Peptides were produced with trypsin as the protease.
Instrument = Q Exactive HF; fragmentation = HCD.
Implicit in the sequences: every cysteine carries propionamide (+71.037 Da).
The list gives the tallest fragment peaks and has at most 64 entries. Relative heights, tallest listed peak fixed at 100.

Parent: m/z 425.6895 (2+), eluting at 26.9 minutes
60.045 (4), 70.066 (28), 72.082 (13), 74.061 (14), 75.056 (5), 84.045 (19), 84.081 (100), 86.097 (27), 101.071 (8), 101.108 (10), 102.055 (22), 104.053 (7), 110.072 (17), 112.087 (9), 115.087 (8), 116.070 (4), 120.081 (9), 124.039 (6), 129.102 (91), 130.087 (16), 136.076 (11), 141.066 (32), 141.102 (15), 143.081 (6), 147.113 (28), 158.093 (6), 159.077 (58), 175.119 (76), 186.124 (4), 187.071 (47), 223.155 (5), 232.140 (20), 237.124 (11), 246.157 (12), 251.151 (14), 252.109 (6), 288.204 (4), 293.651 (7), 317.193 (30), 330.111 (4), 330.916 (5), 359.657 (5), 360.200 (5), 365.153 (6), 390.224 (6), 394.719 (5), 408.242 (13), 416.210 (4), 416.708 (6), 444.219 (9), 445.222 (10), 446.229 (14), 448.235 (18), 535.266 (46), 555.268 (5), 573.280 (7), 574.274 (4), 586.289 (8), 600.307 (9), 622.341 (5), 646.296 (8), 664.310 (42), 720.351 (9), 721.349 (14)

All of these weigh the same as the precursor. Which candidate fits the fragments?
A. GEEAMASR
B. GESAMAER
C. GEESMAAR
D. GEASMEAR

C - GEESMAAR.

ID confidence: secure, 99%
Labelled peaks:
ion	m/z
imm S	60.045
imm E-H2O	84.045
imm E	102.055
imm M	104.053
imm R-NH3	112.087
y1-NH3	158.093
a2	159.077
y1	175.119
b2	187.071
y2	246.157
y3	317.193
y4	448.235
y5	535.266
y6-H2O	646.296
y6	664.310